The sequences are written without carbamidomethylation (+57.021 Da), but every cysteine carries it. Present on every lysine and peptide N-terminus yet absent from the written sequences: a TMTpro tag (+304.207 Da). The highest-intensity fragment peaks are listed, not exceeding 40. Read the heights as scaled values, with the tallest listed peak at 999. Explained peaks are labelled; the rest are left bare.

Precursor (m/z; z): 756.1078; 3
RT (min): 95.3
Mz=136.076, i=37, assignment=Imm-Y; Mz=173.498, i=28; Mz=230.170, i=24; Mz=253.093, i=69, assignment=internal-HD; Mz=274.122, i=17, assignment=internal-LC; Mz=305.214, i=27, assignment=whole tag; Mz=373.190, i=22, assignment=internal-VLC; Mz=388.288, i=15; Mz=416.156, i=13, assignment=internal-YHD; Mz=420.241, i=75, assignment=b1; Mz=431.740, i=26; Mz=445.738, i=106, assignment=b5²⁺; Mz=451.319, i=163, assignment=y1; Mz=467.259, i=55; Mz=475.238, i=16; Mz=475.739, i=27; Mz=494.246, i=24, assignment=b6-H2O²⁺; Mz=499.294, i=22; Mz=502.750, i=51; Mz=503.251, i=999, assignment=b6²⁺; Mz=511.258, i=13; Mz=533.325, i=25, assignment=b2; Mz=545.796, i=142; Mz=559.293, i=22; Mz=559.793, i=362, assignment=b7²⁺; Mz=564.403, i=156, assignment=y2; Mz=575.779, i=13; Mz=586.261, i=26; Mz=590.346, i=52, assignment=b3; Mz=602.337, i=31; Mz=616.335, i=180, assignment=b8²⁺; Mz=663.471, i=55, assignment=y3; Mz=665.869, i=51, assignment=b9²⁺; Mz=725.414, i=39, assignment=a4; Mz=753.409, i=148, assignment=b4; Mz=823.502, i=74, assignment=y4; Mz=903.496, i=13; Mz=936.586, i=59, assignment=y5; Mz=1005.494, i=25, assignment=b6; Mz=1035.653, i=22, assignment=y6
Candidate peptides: {"DIGYHDILVLCVLK": "very strong, 99%"}
Modifications: only the fixed ones | Chemical formula: C92[13C]14H174N20[15N]4O27S | Theoretical neutral mass: 2265.3052 Da | Backbone bonds with an ion: 13 of 13 | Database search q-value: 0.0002 | Measured neutral mass: 2265.302 Da

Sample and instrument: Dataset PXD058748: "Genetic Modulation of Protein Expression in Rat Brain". The sample derives from Rattus norvegicus. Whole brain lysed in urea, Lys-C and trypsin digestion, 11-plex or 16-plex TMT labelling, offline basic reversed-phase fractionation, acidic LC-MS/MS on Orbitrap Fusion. Recorded for this sample: material: whole brain. Enzyme: trypsin. Acquisition details: instrument Orbitrap Fusion, fragmentation HCD.